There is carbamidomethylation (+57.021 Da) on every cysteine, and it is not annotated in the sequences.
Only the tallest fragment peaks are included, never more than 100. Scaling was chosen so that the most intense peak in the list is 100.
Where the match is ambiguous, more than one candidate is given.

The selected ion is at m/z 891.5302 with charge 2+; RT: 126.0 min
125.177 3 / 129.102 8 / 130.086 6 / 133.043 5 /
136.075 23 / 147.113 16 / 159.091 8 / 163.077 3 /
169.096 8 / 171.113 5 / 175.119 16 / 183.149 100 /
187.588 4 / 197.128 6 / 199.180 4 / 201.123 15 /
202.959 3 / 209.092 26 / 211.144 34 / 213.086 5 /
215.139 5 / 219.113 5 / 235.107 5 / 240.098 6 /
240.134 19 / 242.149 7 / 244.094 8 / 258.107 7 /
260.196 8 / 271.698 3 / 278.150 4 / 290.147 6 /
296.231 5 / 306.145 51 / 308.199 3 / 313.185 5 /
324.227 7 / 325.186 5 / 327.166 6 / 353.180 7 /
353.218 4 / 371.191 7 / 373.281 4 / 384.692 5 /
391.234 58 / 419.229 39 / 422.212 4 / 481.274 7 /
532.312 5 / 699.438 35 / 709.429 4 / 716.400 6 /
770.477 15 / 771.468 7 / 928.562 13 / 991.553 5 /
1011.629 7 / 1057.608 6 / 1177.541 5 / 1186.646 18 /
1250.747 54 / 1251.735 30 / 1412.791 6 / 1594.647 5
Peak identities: 147.113 y1 +K, 260.196 y2 +L, 373.281 y3 +I, 699.438 y6 +PTQ, 770.477 y7 +A, 1250.747 y12, 209.092 b2 +(-17.03)-QP, 306.145 b3 +P, 419.229 b4 +L, 532.312 b5 +L, 129.102 y1-H2O, 130.086 y1-NH3, 278.150 a3, 391.234 a4, 240.134 internal PAA, 308.199 internal PPL, 313.185 internal ALQ, 324.227 internal PLL, 327.166 internal PTQ, 353.218 internal LPAA, 481.274 internal PAALQ
Plausible peptides: {"(-17.03)-QPPLLPAALQAPTQILK": "99%"}
Modified residues: cyclisation to pyroglutamate on the N-terminus
Calculated mass: 1781.0451 Da
Backbone bonds with an ion: 9 of 16
Protein match: Leucine-rich repeat and WD repeat-containing protein 1 (LRWD1, Q9UFC0)
Residues: 588-604
Species: Homo sapiens
Measured neutral mass: 1781.046 Da

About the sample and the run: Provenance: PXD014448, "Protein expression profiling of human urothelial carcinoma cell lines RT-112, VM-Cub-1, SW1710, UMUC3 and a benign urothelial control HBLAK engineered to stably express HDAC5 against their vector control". Sample species: Homo sapiens. Experimental condition: strain: SW1710; material: cultured cells; genotype: empty vector control; health: urothelial carcinoma; medium: DMEM GlutaMAX with 10% fetal calf serum. Enzymatic digestion was performed using trypsin. Mass spectrometer: Q Exactive. Fragmentation method: HCD.